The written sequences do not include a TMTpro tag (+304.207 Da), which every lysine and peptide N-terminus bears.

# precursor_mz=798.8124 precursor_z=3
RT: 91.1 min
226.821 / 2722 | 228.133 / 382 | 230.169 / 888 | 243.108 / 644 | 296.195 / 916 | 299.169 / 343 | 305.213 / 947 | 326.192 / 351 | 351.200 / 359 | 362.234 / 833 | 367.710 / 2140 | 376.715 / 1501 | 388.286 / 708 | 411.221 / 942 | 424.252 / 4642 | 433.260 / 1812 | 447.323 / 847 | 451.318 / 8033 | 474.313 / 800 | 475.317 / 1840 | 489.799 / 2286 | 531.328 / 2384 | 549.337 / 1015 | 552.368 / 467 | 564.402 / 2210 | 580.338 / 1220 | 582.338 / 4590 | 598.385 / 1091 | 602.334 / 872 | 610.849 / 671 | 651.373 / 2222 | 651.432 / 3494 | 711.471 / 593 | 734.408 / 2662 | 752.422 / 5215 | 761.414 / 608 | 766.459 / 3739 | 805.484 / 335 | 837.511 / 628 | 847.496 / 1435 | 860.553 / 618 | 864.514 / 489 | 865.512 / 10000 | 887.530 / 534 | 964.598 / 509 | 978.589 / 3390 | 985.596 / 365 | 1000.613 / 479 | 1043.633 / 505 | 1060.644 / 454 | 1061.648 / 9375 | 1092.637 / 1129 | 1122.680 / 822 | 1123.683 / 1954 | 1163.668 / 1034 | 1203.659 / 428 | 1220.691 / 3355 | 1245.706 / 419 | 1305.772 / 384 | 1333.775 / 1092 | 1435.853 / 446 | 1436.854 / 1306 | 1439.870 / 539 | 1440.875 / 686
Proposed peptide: QFATLINAGIPVVDSLK - near certain
Modifications: only the fixed ones; Theoretical neutral mass: 2393.4179 Da; Backbone bonds with an ion: 14 of 16; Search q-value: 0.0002; Protein match: PilC bacterial type II secretion system protein (pilC, Q6MMW2); Residues: 74-90; Taxon: Bdellovibrio bacteriovorus; Measured neutral mass: 2393.415 Da; Residues whose order the peaks leave open: Q1-F2
Interpreted peaks: 451.318 (y(1)+), 564.402 (y(2)+), 651.432 (y(3)+), 766.459 (y(4)+), 964.598 (y(6)+), 1061.648 (y(7)+), 531.328 (y(7)++), 580.338 (b(2)+), 651.373 (b(3)+), 752.422 (b(4)+), 865.512 (b(5)+), 978.589 (b(6)+), 1092.637 (b(7)+), 1163.668 (b(8)+), 1220.691 (b(9)+), 1333.775 (b(10)+), 1043.633 (y(7)-H2O+), 734.408 (b(4)-H2O+), 847.496 (b(5)-H2O+), 1203.659 (b(9)-NH3+), 837.511 (a(5)+), 1305.772 (a(10)+), 228.133 (int IN), 243.108 (int NAG), 296.195 (int PVV), 299.169 (int INA), 411.221 (int PVVD), 305.213 (intact tag)

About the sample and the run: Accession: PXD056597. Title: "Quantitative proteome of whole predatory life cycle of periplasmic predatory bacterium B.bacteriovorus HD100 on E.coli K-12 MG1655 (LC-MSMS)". The specimen is from Bdellovibrio bacteriovorus HD100. Recorded for this sample: strain: HD100 and K-12 MG1655; material: cell pellet; genotype: wild type; medium: Ca/HEPES buffer. enzyme=trypsin. Acquisition instrument: Orbitrap Fusion Lumos.